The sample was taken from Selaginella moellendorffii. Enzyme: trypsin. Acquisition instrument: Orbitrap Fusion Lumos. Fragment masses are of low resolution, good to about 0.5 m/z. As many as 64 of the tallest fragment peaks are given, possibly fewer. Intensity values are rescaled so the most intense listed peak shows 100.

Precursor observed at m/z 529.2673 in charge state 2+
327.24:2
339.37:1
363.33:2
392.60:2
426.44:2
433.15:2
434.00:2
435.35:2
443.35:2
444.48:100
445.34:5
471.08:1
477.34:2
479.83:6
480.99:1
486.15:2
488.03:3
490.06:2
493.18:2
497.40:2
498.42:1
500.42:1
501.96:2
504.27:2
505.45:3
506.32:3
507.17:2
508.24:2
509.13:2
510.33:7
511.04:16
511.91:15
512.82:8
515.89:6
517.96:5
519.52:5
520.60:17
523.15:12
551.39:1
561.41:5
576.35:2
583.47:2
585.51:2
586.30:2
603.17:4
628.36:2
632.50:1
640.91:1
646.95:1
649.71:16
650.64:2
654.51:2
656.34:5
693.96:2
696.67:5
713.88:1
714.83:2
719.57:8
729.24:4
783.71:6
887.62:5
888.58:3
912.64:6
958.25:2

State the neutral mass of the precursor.
By the relation M = (m/z − 1.00728) × 2, M is 1056.520 Da.

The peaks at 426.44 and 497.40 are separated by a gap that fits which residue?
Difference 70.96, in line with alanine (A) (residue mass 71.04).

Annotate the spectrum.
561.41  y7
719.57  y9 +SA
887.62  y11 +PA
444.48  y11^2
426.44  b5
497.40  b6 +A
520.60  precursor-18^2
888.58  y11 M+1

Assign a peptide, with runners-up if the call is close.
VAPASAGGGGDAK, 0.99